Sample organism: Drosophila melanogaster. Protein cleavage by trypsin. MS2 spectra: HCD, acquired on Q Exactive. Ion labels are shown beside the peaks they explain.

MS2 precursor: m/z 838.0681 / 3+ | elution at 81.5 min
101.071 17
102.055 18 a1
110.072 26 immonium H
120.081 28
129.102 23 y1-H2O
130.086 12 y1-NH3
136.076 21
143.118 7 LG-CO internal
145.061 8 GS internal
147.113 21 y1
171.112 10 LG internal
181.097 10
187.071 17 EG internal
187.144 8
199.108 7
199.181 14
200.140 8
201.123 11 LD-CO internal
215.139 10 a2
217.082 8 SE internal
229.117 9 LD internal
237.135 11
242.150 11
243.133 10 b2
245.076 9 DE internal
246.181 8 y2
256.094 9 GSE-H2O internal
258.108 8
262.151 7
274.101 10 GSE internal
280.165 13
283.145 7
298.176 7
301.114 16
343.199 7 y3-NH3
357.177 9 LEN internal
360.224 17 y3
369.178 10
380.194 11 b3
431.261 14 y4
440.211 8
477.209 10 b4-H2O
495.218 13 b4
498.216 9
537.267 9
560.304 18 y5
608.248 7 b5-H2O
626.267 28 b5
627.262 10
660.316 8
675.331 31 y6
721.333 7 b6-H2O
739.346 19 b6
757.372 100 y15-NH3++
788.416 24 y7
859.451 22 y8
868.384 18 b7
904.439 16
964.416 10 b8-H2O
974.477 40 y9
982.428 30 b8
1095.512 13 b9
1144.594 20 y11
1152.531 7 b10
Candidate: EIHDMLENLGSEGLDALDEANVK
Reliability: firm
Modifications: none; Formula: C105H170N28O41S; Monoisotopic mass: 2511.1799 Da; Precursor mass error: +1.0 ppm; Matched intensity: 73%; Bond coverage: 19 of 22; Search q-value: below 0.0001; Residues whose order the peaks leave open: E1-I2, S11-E12, G13-L14